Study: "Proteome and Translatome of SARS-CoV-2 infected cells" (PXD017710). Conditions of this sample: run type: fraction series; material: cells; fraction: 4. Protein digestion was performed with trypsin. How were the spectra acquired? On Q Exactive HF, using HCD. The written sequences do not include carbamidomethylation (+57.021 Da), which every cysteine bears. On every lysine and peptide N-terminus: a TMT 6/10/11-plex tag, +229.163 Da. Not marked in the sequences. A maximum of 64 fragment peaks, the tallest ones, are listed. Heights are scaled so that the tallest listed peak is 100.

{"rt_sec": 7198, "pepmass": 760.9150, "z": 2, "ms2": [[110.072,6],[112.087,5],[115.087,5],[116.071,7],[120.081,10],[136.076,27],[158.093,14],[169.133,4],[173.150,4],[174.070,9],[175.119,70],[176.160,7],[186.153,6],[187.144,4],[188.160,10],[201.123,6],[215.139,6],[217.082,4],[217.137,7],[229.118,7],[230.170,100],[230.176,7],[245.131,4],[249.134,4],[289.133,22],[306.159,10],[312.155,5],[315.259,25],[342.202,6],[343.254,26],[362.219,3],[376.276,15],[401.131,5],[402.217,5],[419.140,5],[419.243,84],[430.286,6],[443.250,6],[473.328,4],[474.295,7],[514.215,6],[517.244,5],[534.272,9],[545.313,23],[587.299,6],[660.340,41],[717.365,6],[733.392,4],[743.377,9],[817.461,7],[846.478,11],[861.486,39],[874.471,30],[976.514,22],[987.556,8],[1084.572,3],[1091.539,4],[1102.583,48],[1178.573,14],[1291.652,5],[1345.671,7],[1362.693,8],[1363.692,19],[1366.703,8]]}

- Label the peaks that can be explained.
  y(1) at 175.119; y(2) at 306.159; y(3) at 419.243; y(4) at 534.272; y(7) at 861.486; y(8) at 976.514; y(9) at 1091.539; y(10) at 1178.573; b(1) at 343.254; b(2) at 430.286; b(3) at 545.313; b(4) at 660.340; b(6) at 874.471; b(7) at 987.556; b(8) at 1102.583; y(1)-NH3 at 158.093; y(2)-NH3 at 289.133; y(3)-NH3 at 402.217; y(4)-NH3 at 517.244; b(5)-H2O at 743.377; b(8)-H2O at 1084.572; a(1) at 315.259; a(6) at 846.478; int(TL-CO) at 187.144; int(LD-CO) at 201.123; int(TL) at 215.139; int(DT) at 217.082; int(IM-CO) at 217.137; int(LD) at 229.118; int(IM) at 245.131; int(LLD) at 342.202; int(SDDT) at 419.140; int(DTLL) at 443.250; R-NH3 immonium at 112.087; cleaved tag at 230.170

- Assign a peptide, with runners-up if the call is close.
  LSDDTLLDIMR
Estimated probability: 99%

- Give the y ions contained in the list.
  y1, y2, y3, y4, y7, y8, y9 and y10.